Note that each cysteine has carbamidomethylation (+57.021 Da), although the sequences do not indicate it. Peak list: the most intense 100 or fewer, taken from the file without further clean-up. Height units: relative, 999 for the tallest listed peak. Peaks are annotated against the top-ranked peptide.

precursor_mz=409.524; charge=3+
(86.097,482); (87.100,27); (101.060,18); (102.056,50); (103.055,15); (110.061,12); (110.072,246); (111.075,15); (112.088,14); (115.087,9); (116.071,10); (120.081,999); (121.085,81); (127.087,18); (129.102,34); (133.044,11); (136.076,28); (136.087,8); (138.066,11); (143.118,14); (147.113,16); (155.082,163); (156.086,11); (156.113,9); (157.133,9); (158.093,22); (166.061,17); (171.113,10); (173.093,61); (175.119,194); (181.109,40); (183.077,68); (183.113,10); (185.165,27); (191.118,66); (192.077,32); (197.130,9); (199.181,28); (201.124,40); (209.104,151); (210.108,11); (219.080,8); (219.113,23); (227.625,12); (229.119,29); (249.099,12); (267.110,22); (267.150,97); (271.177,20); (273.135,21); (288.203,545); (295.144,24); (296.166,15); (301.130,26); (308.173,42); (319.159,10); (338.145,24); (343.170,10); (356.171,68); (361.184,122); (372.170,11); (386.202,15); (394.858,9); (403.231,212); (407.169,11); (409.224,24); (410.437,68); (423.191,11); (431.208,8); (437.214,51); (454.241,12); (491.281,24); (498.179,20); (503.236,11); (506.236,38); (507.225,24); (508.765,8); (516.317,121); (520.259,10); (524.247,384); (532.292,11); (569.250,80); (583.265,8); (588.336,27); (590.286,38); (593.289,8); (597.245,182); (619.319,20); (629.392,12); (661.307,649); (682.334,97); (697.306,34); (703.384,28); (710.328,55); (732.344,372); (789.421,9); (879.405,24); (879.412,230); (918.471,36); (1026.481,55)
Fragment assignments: 120.081 is imm F, 661.307 is y5, 524.247 is y4, 732.344 is y6, 110.072 is imm H, 879.412 is y7, 175.119 is y1, 209.104 is internal AH, 361.184 is y3, 267.150 is internal FF-CO, 121.085 is imm F 13C, 356.171 is internal FAH, 183.077 is b2-H2O, 191.118 is internal AF-CO, 173.093 is a2, 1026.481 is y8, 102.056 is a1, 181.109 is internal AH-CO, 506.236 is y4-H2O, 136.076 is imm Y, 301.130 is internal HY, 507.225 is y4-NH3, 295.144 is internal FF, 219.113 is internal AF, 158.093 is y1-NH3, 273.135 is internal HY-CO, 111.075 is imm H 13C, 112.088 is imm R-NH3, 372.170 is internal AHY, 210.108 is internal AH 13C, 343.170 is y3-H2O, 431.208 is y7-H2O²⁺
Hits:
#1 EAFFAHYGER - 99%
PTMs: none; Calculated mass: 1225.5516 Da; Matched intensity: 58%; Backbone bonds with an ion: 7 of 9; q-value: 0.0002; Stretches of unproven order: E1-A2, G8-E9

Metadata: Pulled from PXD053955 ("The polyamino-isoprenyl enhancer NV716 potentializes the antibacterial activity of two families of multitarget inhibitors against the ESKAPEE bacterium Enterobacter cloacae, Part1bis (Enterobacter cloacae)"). The sample derives from Enterobacter cloacae. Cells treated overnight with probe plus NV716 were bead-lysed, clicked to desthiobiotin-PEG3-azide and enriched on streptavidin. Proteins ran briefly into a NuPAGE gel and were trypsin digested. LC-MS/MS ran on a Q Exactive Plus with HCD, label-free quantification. Recorded for this sample: strain: ATCC 23355; material: cell lysate; extract: streptavidin enrichment of click-labelled proteins. Proteins were digested with trypsin. The instrument used was Q Exactive Plus. Peaks come from MaxQuant's processed lists, in which most multiply charged fragments are given as 1+.